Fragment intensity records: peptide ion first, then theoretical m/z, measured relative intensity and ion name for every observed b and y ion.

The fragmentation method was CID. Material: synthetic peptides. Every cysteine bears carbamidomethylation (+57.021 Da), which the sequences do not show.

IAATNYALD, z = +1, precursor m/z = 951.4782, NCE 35
- 471.256;5 (b5)
- 595.272;2 (y5)
- 634.320;27 (b6)
- 696.320;6 (y6)
- 705.357;39 (b7)
- 767.357;9 (y7)
- 818.441;100 (b8)
- 838.394;2 (y8)

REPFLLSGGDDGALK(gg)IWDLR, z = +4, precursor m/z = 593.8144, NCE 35
- 175.119;2 (y1)
- 286.151;4 (b2)
- 288.203;44 (y2)
- 295.158;4 (y4^2)
- 322.182;8 (b5^2)
- 351.700;5 (y5^2)
- 353.210;2 (y7^3)
- 376.889;2 (y8^3)
- 378.724;53 (b6^2)
- 383.204;2 (b3)
- 403.230;11 (y3)
- 422.240;40 (b7^2)
- 450.751;11 (b8^2)
- 472.769;13 (y6^2)
- 479.261;4 (b9^2)
- 491.588;1 (y12^3)
- 510.595;3 (y13^3)
- 529.311;7 (y7^2)
- 530.272;26 (b4)
- 536.775;12 (b10^2)
- 539.606;90 (y14^3)
- 557.621;25 (b15^3)
- 564.830;4 (y8^2)
- 577.300;58 (y15^3)
- 589.309;2 (y4)
- 614.995;5 (y16^3)
- 622.799;2 (b12^2)
- 643.356;76 (b5)
- 650.854;7 (y10^2)
- 657.343;7 (b17^3)
- 658.318;7 (b13^2)
- 664.018;3 (y17^3)
- 695.685;3 (b18^3)
- 702.393;24 (y5)
- 708.367;9 (y11^2)
- 714.859;12 (b14^2)
- 733.380;3 (b19^3)
- 736.878;23 (y12^2)
- 739.383;1 (y19^3)
- 756.440;34 (b6)
- 765.389;100 (y13^2)
- 808.905;89 (y14^2)
- 835.928;26 (b15^2)
- 843.472;2 (b7)
- 865.447;22 (y15^2)
- 892.471;10 (b16^2)
- 900.494;1 (b8)
- 944.531;3 (y6)
- 1185.674;1 (y9)

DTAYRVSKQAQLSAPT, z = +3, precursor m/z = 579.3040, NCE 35
- 217.118;18 (y2)
- 288.155;3 (y3)
- 375.187;1 (y4)
- 488.271;2 (y5)
- 525.272;1 (b9^2)
- 560.791;2 (b10^2)
- 607.283;2 (b5)
- 616.330;2 (y6)
- 624.820;7 (b11^2)
- 643.365;1 (y12^2)
- 681.362;12 (b12^2)
- 706.352;4 (b6)
- 724.896;24 (y13^2)
- 760.415;100 (y14^2)
- 793.384;5 (b7)
- 921.479;2 (b8)

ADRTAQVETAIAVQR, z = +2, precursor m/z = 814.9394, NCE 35
- 343.172;2 (b3)
- 402.246;2 (y3)
- 473.283;5 (y4)
- 486.741;1 (b9^2)
- 522.259;2 (b10^2)
- 586.367;3 (y5)
- 593.333;2 (y11^2)
- 643.316;3 (b6)
- 657.404;3 (y6)
- 721.907;100 (y13^2)
- 742.384;3 (b7)
- 758.452;14 (y7)
- 779.421;8 (y14^2)
- 871.427;8 (b8)
- 887.495;9 (y8)
- 972.474;2 (b9)
- 986.563;8 (y9)
- 1043.512;5 (b10)
- 1114.621;6 (y10)
- 1156.596;6 (b11)
- 1185.659;7 (y11)
- 1227.633;6 (b12)
- 1286.706;9 (y12)
- 1326.701;5 (b13)
- 1454.760;7 (b14)